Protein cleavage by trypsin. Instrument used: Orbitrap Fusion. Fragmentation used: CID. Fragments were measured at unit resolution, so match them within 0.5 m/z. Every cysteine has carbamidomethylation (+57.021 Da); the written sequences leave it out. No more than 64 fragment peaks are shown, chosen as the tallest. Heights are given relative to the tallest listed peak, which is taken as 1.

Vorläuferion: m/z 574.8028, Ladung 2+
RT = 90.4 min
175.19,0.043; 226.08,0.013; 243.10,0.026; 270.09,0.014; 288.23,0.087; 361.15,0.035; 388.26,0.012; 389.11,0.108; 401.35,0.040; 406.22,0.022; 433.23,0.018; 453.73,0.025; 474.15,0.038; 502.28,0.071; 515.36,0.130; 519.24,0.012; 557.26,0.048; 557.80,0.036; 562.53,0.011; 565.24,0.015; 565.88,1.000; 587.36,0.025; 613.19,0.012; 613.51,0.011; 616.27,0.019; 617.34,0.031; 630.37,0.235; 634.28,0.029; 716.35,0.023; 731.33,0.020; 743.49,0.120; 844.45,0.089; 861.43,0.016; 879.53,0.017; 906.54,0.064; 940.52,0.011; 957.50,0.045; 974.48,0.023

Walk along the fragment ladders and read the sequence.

Precursor (2+) at m/z 574.8028: neutral mass 1147.591 Da.

The y ladder begins at 19.018 (water plus a proton) and is read from the C-terminus:
y1 175.19: +156.17 = R
y2 288.23: +113.04 = L/I
y3 401.35: +113.12 = L/I
y4 515.36: +114.01 = N
y5 630.37: +115.01 = D
y6 743.49: +113.12 = L/I
y7 906.54: +163.05 = Y
End of the y ladder to MH+: 242.06 = a gap, perhaps E + L/I, or K/Q + N

b ladder, read from the N-terminal end, beginning with a proton (1.007):
b2 243.10: +242.09 = a gap, perhaps E + L/I, or K/Q + N
b3 406.22: +163.12 = Y
b4 519.24: +113.02 = L/I
b5 634.28: +115.04 = D
b7 861.43: +227.15 = a gap, perhaps A + R, or K/Q + V, or L/I + N
b8 974.48: +113.05 = L/I
Subtract the last b ion from the whole peptide (MH+, less water): 156.11 = R

These singly charged ions give only part of the sequence: [gap 242.09]YLDNLLR. L = Leu or Ile.

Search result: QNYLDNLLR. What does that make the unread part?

242.09 = QN (calculated 242.102)
Whole peptide: calculated 1147.599 Da, measured 1147.591.

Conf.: very high, 99%
Assignments:
175.19,y1
288.23,y2
401.35,y3
515.36,y4
630.37,y5
743.49,y6
906.54,y7
453.73,y7++
243.10,b2
406.22,b3
519.24,b4
634.28,b5
861.43,b7
974.48,b8
226.08,b2-NH3
389.11,b3-NH3
502.28,b4-NH3
616.27,b5-H2O
617.34,b5-NH3
731.33,b6-NH3
844.45,b7-NH3
957.50,b8-NH3
565.88,p-H2O++